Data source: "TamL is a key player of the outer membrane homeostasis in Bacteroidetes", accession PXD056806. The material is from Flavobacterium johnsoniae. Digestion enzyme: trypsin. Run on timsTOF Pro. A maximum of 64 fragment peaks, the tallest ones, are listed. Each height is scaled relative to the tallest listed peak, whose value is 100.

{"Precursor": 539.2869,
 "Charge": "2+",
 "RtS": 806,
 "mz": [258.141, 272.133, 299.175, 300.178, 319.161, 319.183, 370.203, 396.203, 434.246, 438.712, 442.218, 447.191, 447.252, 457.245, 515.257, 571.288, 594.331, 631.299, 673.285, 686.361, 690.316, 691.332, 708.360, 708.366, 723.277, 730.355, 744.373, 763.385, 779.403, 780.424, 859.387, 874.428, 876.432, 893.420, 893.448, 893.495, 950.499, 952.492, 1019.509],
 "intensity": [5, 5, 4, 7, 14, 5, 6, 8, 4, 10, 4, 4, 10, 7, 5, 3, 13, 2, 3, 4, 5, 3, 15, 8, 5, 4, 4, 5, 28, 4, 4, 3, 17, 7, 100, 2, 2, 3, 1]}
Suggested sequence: AINANFKDGK
Reliability: 0.99
Formula: C47H76N14O15; Calculated monoisotopic mass: 1076.5615 Da; Error: -2.0 ppm; Intensity explained: 63%; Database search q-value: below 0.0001; Residues whose order the peaks leave open: A1-I2, G9-K10
Labelled peaks:
| m/z | ion |
|---|---|
| 299.18 | b3 |
| 319.16 | y3 |
| 370.20 | b4 |
| 438.71 | y8-NH3++ |
| 447.25 | y4 |
| 594.33 | y5 |
| 691.33 | y6-NH3 |
| 708.37 | y6 |
| 779.40 | y7 |
| 874.43 | b8 |
| 876.43 | y8-NH3 |
| 893.45 | y8 |